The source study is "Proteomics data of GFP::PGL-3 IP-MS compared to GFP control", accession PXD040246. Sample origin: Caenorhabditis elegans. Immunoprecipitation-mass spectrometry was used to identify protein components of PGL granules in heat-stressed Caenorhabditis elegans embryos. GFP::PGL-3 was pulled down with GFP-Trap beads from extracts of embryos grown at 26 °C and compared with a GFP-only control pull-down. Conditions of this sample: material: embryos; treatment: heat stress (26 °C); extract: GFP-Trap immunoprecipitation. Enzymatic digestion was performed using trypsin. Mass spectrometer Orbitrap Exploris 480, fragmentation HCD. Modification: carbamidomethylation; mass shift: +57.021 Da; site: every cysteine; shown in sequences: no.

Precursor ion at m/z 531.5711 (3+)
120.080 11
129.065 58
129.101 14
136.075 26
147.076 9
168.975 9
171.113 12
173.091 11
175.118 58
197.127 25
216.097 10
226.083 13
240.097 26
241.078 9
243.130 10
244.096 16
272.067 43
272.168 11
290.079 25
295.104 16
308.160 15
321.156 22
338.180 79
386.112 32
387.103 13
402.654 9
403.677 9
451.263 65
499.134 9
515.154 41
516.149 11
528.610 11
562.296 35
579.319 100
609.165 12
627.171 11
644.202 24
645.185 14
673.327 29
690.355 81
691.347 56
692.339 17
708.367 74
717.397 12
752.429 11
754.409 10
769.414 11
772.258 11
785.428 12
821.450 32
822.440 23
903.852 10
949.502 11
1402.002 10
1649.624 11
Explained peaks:
imm(Y)	136.075
y1	175.118
int(LE)	243.130
b2	272.067
y2-NH3	321.156
y2	338.180
b3	386.112
y3	451.263
b4	515.154
y4-NH3	562.296
y4	579.319
b5-NH3	627.171
b5	644.202
y5-H2O	690.355
y5-NH3	691.347
y5	708.367
b6	772.258
y6	821.450
y7	949.502
Candidates:
1. (-18.01)-ECNEEQLEQIYR	60%